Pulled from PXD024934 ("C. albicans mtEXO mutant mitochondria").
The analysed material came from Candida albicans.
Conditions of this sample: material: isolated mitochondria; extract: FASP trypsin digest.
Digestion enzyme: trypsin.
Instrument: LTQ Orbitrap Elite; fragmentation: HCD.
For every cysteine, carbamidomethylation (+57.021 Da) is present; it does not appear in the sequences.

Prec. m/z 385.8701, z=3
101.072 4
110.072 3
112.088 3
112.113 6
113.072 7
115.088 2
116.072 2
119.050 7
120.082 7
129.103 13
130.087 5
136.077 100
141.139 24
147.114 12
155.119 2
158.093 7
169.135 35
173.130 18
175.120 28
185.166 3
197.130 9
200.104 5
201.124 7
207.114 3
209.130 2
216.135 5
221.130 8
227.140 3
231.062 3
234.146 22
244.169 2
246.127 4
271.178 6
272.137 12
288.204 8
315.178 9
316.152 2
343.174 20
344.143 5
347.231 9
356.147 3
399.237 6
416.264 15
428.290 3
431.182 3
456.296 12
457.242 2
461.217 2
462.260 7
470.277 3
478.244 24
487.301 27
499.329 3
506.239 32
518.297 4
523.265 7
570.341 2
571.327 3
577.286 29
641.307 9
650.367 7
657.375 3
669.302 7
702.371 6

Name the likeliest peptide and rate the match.
1. RDAYYAQLR (0.99)

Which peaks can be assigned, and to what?
* 101.072 = imm(Q)
* 112.088 = imm(R-NH3)
* 136.077 = imm(Y)
* 158.093 = y1-NH3
* 175.120 = y1
* 200.104 = int. AQ
* 271.178 = y2-NH3
* 272.137 = b2
* 288.204 = y2
* 315.178 = a3
* 343.174 = b3
* 399.237 = y3-NH3
* 416.264 = y3
* 470.277 = y4-NH3
* 478.244 = a4
* 487.301 = y4
* 506.239 = b4
* 641.307 = a5
* 650.367 = y5
* 669.302 = b5

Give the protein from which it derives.
Cytochrome c oxidase subunit 9, mitochondrial (COX9, A0A1D8PHI5), residues 44 to 52.

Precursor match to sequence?
The calculated m/z comes out at 385.8684, for an error of +4.5 ppm.

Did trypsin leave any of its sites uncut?
Uncut after R1; total 1.

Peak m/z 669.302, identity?
m/z 669.302 is due to b5, that is, the first 5 residues (RDAYY), charge 1+.